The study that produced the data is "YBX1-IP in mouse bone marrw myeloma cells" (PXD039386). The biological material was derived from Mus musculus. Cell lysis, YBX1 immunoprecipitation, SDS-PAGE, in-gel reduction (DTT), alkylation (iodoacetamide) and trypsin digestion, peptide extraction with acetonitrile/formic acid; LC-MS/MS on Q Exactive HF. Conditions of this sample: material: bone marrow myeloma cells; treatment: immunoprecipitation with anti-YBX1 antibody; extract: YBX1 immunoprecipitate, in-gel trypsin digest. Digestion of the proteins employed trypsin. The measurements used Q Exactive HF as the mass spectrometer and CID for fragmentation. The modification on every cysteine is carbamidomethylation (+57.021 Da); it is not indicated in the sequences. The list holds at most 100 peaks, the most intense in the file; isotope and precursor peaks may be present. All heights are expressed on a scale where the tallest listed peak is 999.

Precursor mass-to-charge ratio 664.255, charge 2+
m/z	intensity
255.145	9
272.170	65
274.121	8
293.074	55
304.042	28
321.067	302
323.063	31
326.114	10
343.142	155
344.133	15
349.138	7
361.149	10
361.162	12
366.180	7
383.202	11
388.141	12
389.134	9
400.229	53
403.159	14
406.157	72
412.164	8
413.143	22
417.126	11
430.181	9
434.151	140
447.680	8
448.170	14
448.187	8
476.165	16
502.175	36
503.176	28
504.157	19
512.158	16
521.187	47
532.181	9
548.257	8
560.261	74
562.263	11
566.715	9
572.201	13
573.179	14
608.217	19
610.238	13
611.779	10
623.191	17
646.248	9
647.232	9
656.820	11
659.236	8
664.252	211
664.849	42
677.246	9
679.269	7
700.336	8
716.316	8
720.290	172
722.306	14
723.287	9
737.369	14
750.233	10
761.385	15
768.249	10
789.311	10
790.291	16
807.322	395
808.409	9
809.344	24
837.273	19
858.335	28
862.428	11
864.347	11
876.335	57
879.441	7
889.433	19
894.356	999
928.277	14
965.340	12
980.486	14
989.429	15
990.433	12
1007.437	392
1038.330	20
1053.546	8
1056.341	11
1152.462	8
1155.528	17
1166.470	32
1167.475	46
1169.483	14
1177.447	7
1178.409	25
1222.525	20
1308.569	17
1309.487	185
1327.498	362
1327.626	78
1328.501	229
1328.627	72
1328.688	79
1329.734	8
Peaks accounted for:
255.15  y2-17
272.17  y2
274.12  CI internal
293.07  a2
321.07  b2
383.20  y3-17
400.23  y3
406.16  a3
434.15  b3
447.68  y7^2
448.19  CISS internal
521.19  b4
560.26  y4
608.22  b5
664.25  precursor^2
720.29  y5
750.23  b6-18
768.25  b6
789.31  y6-18
790.29  y6-17
807.32  y6
876.34  y7-18
894.36  y7
928.28  b7
989.43  y8-18
990.43  y8-18 M+1
1007.44  y8
1038.33  b8-18
1056.34  b8
1167.48  y9
1327.50  precursor
1328.50  precursor M+1
Call: CCISSCCQPR (0.99)
Modifications: only the fixed ones
Backbone bonds with an ion: 8 of 9
Protein match: Keratin associated protein 9-21 (Krtap9-21, A2A4M2)
Protein positions: 128-137
Measured neutral mass: 1326.495 Da